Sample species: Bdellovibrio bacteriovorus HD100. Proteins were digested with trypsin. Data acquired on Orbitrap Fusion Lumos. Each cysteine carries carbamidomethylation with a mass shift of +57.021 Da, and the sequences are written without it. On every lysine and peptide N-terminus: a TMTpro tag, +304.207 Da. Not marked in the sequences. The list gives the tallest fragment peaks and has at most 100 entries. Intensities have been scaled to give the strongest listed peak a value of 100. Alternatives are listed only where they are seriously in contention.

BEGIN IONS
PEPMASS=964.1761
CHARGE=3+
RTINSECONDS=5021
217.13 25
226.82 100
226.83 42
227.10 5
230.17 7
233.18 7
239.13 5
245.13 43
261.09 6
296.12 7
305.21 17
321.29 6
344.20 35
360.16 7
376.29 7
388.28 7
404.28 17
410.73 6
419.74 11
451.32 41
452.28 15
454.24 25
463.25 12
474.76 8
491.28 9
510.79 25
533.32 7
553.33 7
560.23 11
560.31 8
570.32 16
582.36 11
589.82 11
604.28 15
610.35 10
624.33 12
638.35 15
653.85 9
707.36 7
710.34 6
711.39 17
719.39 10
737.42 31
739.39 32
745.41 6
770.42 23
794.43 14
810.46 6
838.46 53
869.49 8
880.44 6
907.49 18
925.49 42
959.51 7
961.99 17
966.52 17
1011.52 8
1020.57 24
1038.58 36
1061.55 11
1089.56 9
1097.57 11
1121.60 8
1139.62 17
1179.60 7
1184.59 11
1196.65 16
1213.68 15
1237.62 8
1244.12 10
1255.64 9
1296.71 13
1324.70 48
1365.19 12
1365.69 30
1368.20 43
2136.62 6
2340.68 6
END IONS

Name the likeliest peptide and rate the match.
VEGELMRPPGYPEYVVGMMK - high, 99%

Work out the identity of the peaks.
451.32 = y1, 770.42 = y4, 305.21 = tag ion, 404.28 = b1, 961.99 = b14^2, 1296.71 = b9-NH3, 582.36 = y2, 1244.12 = y19^2, 719.39 = b4, 1089.56 = b17^2, 1011.52 = b15^2, 560.31 = b7^2, 869.49 = y5, 1179.60 = y18^2, 376.29 = a1, 533.32 = b2, 880.44 = b13^2